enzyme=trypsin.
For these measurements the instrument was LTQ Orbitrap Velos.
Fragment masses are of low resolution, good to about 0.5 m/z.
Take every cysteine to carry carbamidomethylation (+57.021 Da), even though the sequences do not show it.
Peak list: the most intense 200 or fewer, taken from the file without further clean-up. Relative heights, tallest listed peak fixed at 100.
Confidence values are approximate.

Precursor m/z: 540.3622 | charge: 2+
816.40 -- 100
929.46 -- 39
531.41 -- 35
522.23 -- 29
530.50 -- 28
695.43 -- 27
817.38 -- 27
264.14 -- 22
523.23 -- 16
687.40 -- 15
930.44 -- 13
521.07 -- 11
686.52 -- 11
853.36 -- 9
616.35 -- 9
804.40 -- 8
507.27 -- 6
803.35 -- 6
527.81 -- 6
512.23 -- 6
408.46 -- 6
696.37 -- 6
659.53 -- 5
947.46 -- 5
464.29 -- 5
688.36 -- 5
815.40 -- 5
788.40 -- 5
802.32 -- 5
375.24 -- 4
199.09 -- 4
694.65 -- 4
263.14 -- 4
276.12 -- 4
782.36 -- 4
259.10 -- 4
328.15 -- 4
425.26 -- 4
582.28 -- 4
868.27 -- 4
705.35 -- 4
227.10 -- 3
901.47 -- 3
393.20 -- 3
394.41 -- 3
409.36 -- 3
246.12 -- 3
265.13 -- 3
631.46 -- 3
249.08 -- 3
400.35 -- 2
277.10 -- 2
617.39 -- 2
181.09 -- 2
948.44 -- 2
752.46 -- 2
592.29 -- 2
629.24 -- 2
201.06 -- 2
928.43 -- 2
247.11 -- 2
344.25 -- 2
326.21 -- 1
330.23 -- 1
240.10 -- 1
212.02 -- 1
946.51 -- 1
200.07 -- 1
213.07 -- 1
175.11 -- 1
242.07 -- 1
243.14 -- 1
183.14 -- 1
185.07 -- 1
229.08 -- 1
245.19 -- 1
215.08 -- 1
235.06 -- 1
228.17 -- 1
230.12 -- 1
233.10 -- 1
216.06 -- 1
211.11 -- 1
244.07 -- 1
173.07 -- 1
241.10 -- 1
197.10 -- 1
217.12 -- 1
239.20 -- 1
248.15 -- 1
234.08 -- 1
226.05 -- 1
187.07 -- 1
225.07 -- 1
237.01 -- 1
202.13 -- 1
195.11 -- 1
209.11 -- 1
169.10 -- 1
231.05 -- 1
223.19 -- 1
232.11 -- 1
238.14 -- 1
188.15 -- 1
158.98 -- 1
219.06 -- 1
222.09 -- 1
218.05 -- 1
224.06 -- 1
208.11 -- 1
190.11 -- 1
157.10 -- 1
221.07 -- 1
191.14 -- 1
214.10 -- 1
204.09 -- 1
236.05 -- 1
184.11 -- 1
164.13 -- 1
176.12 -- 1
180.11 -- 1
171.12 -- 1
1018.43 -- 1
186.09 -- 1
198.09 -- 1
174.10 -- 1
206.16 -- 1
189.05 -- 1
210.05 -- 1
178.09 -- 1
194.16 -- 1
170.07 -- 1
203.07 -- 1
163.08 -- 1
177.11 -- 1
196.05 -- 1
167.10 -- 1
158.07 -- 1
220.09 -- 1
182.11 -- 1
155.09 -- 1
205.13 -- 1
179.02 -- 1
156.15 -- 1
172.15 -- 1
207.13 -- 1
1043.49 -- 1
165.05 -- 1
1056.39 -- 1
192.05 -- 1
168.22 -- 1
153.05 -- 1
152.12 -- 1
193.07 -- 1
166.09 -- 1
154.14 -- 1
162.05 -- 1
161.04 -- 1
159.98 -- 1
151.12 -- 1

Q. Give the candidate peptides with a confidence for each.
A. LR(+6.02)VLQAELK(+4.03) 99%

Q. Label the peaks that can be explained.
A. 246.12 y2-H2O | 259.10 b2-NH3 | 264.14 y2 | 276.12 b2 | 375.24 b3 | 393.20 y3 | 464.29 y4 | 531.41 precursor-H2O++ | 592.29 y5 | 616.35 b5 | 617.39 b5 13C | 687.40 b6 | 705.35 y6 | 788.40 a7 | 804.40 y7 | 816.40 b7 | 817.38 b7 13C | 929.46 b8 | 930.44 b8 13C

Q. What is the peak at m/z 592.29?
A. m/z 592.29 is assigned as y5, that is, the last 5 residues (QAELK), charge 1+.